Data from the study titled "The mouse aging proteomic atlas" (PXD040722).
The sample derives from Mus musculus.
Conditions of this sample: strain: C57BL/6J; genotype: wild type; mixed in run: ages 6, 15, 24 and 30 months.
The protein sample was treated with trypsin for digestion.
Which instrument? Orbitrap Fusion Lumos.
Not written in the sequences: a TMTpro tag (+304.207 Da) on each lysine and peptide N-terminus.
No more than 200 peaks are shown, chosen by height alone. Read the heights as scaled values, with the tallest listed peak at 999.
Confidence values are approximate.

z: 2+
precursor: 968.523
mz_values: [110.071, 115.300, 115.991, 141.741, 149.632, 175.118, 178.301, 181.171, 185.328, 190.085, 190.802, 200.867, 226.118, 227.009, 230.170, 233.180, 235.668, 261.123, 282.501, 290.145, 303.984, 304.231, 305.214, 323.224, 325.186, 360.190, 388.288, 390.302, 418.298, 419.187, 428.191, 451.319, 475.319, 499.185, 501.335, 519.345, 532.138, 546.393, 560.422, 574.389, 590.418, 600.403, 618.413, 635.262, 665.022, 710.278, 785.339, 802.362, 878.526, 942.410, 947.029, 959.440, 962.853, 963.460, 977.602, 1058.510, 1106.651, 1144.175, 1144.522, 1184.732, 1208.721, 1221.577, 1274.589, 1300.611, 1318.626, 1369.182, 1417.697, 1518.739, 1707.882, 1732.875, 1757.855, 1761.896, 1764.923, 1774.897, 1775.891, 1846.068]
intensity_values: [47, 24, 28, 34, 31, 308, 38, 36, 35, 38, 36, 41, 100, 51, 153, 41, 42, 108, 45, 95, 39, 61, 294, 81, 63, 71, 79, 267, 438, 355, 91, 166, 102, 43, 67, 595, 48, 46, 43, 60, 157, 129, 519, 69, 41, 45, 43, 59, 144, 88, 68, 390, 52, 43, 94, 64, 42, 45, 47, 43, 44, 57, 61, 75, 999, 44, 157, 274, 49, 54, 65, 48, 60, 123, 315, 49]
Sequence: LTVPYVPQVTDEDR
Probability: 0.99
PTMs: only the fixed ones
Share of listed intensity explained: 66%
Bonds covered: 10 of 13
Protein: Protein EFR3 homolog A (Efr3a, Q8BG67)
Residues: 677-690
Organism: Mus musculus
Measured neutral mass: 1935.031 Da
Fragment assignments: 175.118 -> y(1) | 290.145 -> y(2) | 419.187 -> y(3) | 635.262 -> y(5) | 959.440 -> y(8) | 1058.510 -> y(9) | 1221.577 -> y(10) | 1318.626 -> y(11) | 1417.697 -> y(12) | 1518.739 -> y(13) | 418.298 -> b(1) | 519.345 -> b(2) | 618.413 -> b(3) | 878.526 -> b(5) | 977.602 -> b(6) | 942.410 -> y(8)-NH3 | 1300.611 -> y(11)-H2O | 501.335 -> b(2)-H2O | 600.403 -> b(3)-H2O | 390.302 -> a(1) | 590.418 -> a(3) | 226.118 -> int PQ | 261.123 -> int PY | 325.186 -> int VPQ | 360.190 -> int VPY | 305.214 -> intact tag